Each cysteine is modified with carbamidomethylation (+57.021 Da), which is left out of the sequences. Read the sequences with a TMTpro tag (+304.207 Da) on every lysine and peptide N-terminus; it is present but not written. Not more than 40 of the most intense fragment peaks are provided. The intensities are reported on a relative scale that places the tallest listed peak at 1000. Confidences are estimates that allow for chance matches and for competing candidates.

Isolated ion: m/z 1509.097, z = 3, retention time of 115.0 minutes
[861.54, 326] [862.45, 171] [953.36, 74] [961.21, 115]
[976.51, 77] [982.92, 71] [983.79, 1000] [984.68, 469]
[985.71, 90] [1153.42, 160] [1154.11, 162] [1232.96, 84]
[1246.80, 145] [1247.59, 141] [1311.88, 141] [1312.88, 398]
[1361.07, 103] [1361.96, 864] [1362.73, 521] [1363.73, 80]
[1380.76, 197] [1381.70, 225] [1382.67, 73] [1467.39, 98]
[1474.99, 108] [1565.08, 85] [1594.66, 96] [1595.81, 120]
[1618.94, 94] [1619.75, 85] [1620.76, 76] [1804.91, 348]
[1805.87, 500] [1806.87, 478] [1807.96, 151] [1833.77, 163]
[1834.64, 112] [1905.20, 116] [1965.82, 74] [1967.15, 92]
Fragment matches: 861.54 = y5, 976.51 = y6, 1380.76 = y10, 1594.66 = y12, 1618.94 = b9, 1153.42 = b15²⁺, 1311.88 = b17²⁺, 1361.07 = y21²⁺ or b18²⁺, 1804.91 = y14 or b11, 862.45 = y5 isotope, 1619.75 = b9 isotope
Match: KFCASGPYVGEDCPQWMVPITISTSEDPNQAK - 90%
Mods: only the fixed ones
Calculated monoisotopic mass: 4524.2585 Da
Matched intensity: 21%
Bond coverage: 7 of 31
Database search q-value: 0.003
From protein: Aminopeptidase (Npepps, F1M9V7)
Position in protein: 526-557
Residues the ladder does not order: K1-V9, G10-Q15, W16-M17, V18-I20, T21-I22, S23-E26, P28-K32

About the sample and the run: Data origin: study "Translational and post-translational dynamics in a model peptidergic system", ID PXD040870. The sample is from Rattus norvegicus. Sample conditions: strain: Sprague Dawley; material: supraoptic nucleus (neuronal cell bodies); group: treatments mixed within TMT plex: control and 48 h water deprivation; fraction: 12. Digestion was done with trypsin. Note that the data were acquired on Orbitrap Fusion Lumos with CID fragmentation. The fragment scans are low resolution (about ±0.5 m/z).